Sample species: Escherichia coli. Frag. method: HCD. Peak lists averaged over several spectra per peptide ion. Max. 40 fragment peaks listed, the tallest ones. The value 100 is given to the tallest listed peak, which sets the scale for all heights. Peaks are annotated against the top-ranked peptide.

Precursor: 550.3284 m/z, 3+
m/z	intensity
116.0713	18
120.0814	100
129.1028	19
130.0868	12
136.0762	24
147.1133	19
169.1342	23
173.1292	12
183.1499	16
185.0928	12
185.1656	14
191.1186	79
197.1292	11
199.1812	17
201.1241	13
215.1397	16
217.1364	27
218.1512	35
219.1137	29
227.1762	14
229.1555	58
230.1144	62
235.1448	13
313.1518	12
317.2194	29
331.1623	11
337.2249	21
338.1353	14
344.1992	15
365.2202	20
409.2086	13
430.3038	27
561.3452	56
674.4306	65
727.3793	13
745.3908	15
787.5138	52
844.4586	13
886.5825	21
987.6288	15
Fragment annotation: 147.1133 y1 +K; 218.1512 y2 +A; 317.2194 y3 +V; 430.3038 y4 +L; 561.3452 y5 +M; 674.4306 y6 +L; 787.5138 y7 +L; 886.5825 y8 +V; 987.6288 y9 +T; 219.1137 b2 +AF; 129.1028 y1-H2O; 130.0868 y1-NH3; 201.1241 y2-NH3; 745.3908 b7-H2O; 844.4586 b8-H2O; 191.1186 a2; 197.1292 LT-H2O internal; 199.1812 LL-CO internal; 215.1397 LT internal; 227.1762 LL internal; 230.1144 TQ internal; 313.1518 TTQ-H2O internal; 331.1623 TTQ internal; 344.1992 MLV internal; 120.0814 imm F
Suggested sequence: AFTTQLTVLLMLVAK
Estimated confidence: very strong, 99%
Modified residues: none | Chemical formula: C77H133N17O20S | Intensity explained: 72% | From protein: Glutamine--fructose-6-phosphate aminotransferase [isomerizing] (glmS, P17169) | Location: 405-419 | Protein's organism: Escherichia coli | Order taken from the database: A1-F2, T3-L6